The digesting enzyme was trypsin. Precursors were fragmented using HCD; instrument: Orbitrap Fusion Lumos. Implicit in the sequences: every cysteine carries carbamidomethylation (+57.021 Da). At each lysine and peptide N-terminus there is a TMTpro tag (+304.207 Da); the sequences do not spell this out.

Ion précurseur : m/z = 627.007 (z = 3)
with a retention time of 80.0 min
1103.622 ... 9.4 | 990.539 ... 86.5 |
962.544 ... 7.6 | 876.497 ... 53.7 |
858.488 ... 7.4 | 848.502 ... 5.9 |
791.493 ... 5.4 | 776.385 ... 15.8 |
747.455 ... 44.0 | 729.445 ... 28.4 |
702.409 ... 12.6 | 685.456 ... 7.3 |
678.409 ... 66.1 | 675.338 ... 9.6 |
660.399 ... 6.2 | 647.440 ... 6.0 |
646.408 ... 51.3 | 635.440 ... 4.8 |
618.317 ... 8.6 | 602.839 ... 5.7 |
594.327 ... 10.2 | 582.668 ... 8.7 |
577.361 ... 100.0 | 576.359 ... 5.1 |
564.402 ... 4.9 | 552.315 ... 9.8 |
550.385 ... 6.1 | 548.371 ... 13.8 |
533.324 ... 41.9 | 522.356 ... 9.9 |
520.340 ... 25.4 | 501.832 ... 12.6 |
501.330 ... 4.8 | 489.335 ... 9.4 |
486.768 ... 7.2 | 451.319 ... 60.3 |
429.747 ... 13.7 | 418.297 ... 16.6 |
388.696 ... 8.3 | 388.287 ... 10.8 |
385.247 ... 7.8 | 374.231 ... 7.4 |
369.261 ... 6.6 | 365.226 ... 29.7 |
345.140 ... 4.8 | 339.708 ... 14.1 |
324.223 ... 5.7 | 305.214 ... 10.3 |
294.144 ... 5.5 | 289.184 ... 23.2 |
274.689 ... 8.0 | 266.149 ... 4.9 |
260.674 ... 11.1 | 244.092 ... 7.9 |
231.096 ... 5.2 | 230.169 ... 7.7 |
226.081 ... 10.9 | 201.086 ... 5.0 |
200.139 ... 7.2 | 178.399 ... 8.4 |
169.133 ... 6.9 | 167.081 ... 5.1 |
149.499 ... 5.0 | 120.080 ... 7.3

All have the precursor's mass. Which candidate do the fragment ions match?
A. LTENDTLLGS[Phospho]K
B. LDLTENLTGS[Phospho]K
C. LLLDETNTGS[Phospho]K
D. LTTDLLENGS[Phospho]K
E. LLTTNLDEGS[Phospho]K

LDLTENLTGS[Phospho]K, candidate B. In terms of matched b and y ions, the counts are 4 for A, 12 for B, 7 for C, 5 for D and 4 for E.

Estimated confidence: confident, 99%
Peak labels: 451.319 -> y1 +K; 618.317 -> y2 +S[Phospho]; 675.338 -> y3 +G; 776.385 -> y4 +T; 388.696 -> y4^2+; 418.297 -> b1 +L; 533.324 -> b2 +D; 646.408 -> b3 +L; 747.455 -> b4 +T; 876.497 -> b5 +E; 990.539 -> b6 +N; 1103.622 -> b7 +L; 520.340 -> y2-98; 260.674 -> y2-98^2+; 577.361 -> y3-98; 289.184 -> y3-98^2+; 678.409 -> y4-98; 339.708 -> y4-98^2+; 791.493 -> y5-98; 729.445 -> b4-18; 858.488 -> b5-18; 848.502 -> a5; 962.544 -> a6; 226.081 -> internal EN-18; 231.096 -> internal TE; 244.092 -> internal EN; 345.140 -> internal TEN; 305.214 -> cleaved tag